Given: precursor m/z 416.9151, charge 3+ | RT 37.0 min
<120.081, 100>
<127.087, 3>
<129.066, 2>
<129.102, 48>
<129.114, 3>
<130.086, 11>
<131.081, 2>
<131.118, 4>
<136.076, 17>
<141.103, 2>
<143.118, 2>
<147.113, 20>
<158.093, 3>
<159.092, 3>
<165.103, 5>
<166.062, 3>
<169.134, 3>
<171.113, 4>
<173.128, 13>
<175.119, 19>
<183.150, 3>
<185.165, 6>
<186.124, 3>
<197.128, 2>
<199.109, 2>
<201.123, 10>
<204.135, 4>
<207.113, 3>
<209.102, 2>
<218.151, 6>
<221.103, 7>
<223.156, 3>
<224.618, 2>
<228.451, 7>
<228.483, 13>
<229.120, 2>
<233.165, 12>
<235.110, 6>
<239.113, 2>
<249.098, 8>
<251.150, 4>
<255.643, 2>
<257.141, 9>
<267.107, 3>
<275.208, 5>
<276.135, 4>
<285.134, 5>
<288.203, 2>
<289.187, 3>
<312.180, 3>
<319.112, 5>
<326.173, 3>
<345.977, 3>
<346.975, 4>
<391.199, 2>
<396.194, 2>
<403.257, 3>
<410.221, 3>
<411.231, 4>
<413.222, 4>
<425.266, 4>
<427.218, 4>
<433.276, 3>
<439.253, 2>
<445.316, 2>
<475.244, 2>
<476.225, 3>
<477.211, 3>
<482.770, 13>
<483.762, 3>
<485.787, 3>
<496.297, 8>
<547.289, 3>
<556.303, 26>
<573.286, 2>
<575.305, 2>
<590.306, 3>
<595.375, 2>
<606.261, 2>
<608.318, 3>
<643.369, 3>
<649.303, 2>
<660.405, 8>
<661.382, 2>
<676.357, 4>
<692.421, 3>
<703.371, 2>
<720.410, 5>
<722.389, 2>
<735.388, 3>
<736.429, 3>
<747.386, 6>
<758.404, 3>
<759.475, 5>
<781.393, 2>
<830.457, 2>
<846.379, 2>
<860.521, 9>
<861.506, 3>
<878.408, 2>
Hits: {"IFQTVTNGLKK": 0.99}
Formula: C57H97N15O16
Calculated mass: 1247.7238 Da
Error: -0.2 ppm
Matched intensity: 36%
Source protein: Mis18-binding protein 1 (MIS18BP1, Q6P0N0)
Position in protein: 369-379
Protein's organism: Homo sapiens
Residues whose order the peaks leave open: I1-Q3, T6-N7, G8-L9
Fragment matches: Imm-F at 120.081; y1-H2O at 129.102; y1 at 147.113; a2 at 233.165; y1-NH3 at 130.086; y8 at 860.521; y6 at 660.405; y2 at 275.208; y7 at 759.475; y9-H2O²⁺ at 485.787; y4 at 445.316

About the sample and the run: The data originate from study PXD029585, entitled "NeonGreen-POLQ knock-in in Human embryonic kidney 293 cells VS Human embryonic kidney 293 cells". Taxon: Homo sapiens. Sample details: strain: HEK-293T; material: nuclear extract; extract: mNeonGreen-Trap immunoprecipitation. The peptides result from digestion with trypsin. Instrument and fragmentation method: Orbitrap Exploris 480, HCD.